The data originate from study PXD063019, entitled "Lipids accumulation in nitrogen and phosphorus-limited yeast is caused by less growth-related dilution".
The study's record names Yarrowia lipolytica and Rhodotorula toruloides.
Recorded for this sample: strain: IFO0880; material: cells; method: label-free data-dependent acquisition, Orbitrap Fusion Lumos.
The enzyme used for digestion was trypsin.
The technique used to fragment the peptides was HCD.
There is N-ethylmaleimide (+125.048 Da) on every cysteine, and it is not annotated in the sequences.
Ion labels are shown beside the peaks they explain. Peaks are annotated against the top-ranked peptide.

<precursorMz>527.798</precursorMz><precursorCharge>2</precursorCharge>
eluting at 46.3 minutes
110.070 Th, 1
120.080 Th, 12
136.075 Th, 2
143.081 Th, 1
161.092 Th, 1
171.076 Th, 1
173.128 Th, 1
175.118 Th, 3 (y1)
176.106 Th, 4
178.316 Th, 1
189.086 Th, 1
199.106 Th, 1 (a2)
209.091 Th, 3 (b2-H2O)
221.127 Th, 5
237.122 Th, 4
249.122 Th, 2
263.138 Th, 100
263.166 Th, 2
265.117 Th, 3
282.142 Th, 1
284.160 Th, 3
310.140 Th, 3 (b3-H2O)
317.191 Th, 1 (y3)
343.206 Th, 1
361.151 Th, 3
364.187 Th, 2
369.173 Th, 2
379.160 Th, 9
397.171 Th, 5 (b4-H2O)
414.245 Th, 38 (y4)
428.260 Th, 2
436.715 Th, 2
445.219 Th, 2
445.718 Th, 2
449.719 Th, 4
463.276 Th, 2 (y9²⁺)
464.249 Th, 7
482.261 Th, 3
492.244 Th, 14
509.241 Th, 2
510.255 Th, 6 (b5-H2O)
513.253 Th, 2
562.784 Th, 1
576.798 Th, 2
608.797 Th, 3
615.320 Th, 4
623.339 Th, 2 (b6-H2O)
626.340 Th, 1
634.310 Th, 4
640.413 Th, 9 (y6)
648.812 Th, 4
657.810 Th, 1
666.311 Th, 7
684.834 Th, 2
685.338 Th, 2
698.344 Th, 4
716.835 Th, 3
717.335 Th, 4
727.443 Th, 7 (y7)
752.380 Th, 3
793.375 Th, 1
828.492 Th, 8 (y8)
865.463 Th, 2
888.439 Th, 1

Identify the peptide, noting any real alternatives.
#1 EPTSILPAAR (high, 99%)